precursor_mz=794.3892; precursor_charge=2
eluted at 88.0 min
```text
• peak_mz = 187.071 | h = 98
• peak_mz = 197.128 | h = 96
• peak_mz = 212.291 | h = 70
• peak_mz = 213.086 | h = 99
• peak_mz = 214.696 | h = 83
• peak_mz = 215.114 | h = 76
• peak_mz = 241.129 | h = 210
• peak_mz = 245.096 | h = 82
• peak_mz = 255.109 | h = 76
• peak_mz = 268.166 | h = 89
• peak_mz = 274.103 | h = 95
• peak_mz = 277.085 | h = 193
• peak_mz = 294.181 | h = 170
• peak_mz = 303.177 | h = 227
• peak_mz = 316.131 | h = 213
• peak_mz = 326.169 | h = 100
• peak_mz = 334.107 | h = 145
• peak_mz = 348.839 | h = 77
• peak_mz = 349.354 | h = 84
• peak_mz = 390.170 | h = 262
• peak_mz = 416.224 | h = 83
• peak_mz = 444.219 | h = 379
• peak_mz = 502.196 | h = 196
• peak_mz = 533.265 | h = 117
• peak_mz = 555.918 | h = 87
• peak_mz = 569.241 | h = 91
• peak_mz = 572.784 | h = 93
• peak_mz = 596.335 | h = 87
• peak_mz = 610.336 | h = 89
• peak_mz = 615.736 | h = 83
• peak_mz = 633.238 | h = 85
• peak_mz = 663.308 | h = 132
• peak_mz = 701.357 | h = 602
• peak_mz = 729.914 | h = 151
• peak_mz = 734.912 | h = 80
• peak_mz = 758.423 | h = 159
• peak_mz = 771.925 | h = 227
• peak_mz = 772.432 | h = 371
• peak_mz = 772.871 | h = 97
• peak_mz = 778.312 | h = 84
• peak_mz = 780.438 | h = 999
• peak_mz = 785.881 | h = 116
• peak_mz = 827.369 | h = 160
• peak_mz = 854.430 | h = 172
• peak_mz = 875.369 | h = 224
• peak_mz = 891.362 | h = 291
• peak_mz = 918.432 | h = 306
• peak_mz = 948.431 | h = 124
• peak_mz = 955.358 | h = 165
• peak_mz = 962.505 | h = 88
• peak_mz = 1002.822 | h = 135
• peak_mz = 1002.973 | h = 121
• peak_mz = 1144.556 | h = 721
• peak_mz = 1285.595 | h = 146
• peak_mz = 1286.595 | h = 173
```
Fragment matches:
303.18: y3
533.27: y5
948.43: y9
1144.56: y11
572.78: y11++
701.36: y13++
187.07: b2
444.22: b4
1285.60: b12
215.11: y2-NH3
416.22: a4
785.88: precursor-NH3++
268.17: internal-PVA
1286.60: b12 isotope
Call: GETRPVATNETEAGR (medium, 70%) or something unlisted (very low, 30%)

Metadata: The specimen is from Chlorobaculum tepidum TLS. The sample: material: whole cell lysate; time: 40 hours post incubation. Proteins were subjected to digestion with trypsin. Tandem mass spectra were obtained by HCD.